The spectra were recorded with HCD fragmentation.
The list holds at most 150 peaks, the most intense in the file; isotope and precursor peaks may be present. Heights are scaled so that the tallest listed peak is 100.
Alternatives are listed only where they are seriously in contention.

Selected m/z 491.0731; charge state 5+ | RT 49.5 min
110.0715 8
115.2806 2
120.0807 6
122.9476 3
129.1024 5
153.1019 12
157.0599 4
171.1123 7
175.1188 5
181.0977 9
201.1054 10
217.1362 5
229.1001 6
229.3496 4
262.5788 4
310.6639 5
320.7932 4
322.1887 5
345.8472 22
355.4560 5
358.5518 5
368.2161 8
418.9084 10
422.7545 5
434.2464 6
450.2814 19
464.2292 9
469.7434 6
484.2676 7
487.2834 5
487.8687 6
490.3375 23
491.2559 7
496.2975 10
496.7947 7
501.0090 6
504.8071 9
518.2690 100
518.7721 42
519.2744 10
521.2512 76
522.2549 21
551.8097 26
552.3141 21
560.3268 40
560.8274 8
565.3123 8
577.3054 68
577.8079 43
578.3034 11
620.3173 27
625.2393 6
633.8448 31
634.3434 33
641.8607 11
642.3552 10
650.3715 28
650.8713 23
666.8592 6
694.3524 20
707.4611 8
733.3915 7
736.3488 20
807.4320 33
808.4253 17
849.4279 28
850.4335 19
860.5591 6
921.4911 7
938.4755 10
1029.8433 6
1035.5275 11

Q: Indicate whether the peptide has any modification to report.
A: The answer is no.

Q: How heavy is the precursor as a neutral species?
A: The m/z less the proton mass (1.00728), all multiplied by 5, is 2450.329 Da.

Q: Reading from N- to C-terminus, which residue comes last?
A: It is arginine (R).

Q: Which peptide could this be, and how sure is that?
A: QIRPVIHFQPTVPMLEDKFR
Match probability: 99%

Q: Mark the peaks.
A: Imm-H 110.0715 | Imm-F 120.0807 | y1 175.1188 | internal PM-CO 201.1054 | internal PM 229.1001 | y2 322.1887 | y8(3+) 345.8472 | b7(2+) 422.7545 | y3 450.2814 | y7(2+) 469.7434 | b8-H2O(2+) 487.2834 | b8(2+) 496.2975 | b8(2+) 13C 496.7947 | y8(2+) 518.2690 | y8(2+) 13C 518.7721 | y8(2+) 13C2 519.2744 | b9-NH3(2+) 551.8097 | b9-NH3(2+) 13C 552.3141 | b9(2+) 560.3268 | b9(2+) 13C 560.8274 | y4 565.3123 | b11-H2O(2+) 650.3715 | b11-H2O(2+) 13C 650.8713 | y11(2+) 666.8592 | y5 694.3524 | b6 707.4611 | y6 807.4320 | y7 938.4755 | y8 1035.5275

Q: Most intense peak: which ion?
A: Ion: y8(2+). m/z: 518.2690. Corresponds to the last 8 residues (PMLEDKFR), charge 2+.